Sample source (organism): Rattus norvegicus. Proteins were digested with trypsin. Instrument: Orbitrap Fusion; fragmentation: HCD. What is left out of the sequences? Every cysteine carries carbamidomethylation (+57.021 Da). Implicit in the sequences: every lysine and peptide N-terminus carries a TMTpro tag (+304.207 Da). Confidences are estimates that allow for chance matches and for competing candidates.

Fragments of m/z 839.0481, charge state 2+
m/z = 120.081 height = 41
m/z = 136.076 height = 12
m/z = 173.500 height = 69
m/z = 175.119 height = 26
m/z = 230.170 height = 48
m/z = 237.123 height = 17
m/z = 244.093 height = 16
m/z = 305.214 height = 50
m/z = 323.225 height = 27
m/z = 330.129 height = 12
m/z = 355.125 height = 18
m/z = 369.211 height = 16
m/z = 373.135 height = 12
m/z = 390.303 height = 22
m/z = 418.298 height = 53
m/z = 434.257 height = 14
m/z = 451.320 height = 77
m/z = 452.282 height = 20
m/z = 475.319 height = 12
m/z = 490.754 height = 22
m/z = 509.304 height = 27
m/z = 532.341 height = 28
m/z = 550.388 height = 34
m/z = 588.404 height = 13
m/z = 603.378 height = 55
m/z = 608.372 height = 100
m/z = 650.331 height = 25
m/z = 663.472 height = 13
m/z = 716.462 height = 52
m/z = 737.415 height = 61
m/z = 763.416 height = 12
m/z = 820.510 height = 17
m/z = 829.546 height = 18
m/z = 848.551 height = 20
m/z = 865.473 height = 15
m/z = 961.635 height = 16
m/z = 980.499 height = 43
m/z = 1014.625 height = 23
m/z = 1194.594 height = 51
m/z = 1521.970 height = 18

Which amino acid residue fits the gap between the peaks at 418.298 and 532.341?
Here the gap is 114.043, a match for asparagine (N) with its residue mass of 114.043.

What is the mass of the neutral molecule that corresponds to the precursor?
Multiplying (m/z − 1.00728) by 2 gives a neutral mass of 1676.082 Da.

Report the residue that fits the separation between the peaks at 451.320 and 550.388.
The observed gap, 99.068, agrees with the residue mass of valine (V), 99.068.

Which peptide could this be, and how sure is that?
LNAILGQIVK
Confidence: 0.99

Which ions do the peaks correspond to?
305.214 = tag ion | 390.303 = a1+ | 418.298 = b1+ | 451.320 = y1+ | 532.341 = b2+ | 550.388 = y2+ | 603.378 = b3+ | 663.472 = y3+ | 716.462 = b4+ | 829.546 = b5+ | 848.551 = y5+ | 961.635 = y6+ | 1014.625 = b7+

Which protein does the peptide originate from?
Glutamate receptor 1 (Gria1, P19490), residues 209 to 218.